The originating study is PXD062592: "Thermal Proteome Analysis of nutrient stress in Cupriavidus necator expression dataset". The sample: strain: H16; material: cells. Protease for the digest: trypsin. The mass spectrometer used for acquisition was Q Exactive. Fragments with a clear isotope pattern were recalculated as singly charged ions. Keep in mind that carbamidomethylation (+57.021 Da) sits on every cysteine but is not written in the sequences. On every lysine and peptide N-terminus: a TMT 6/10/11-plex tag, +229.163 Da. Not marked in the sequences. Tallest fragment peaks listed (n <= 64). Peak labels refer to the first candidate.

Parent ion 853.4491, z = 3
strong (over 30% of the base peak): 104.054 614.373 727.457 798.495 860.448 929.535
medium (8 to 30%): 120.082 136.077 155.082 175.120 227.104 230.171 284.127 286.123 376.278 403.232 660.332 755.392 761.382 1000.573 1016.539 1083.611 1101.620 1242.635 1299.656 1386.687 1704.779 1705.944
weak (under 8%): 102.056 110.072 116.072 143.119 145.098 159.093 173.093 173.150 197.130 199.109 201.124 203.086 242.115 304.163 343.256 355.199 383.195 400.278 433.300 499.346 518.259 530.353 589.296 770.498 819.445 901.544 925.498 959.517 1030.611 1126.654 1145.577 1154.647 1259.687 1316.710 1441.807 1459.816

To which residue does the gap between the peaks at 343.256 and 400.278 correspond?
A difference of 57.022 is observed; it matches glycine (G), residue mass 57.021.

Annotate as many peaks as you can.
175.120 y1, 304.163 y2, 403.232 y3, 518.259 y4, 589.296 y5, 660.332 y6, 761.382 y7, 860.448 y8, 959.517 y9, 1016.539 y10, 1145.577 y11, 1242.635 y12, 1299.656 y13, 1386.687 y14, 343.256 b1, 400.278 b2, 499.346 b3, 614.373 b4, 727.457 b5, 798.495 b6, 929.535 b7, 1000.573 b8, 1101.620 b9, 1259.687 b11, 1316.710 b12, 1083.611 b9-18, 1154.647 b10-18, 770.498 a6, 901.544 a7, 145.098 internal AT-28, 155.082 internal GP, 173.093 internal AT, 199.109 internal PE-28, 201.124 internal VT, 203.086 internal AM, 227.104 internal PE, 242.115 internal SGP, 284.127 internal GPE, 383.195 internal PEGV, 102.056 E immonium, 104.054 M immonium, 230.171 tag ion

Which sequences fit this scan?
LGVDLAMATASGPEGVVTAADVER
Est. probability: 99%

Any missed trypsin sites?
Missed sites: 0.

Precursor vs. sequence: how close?
The m/z should be 853.4493 in theory, so the error is -0.2 ppm.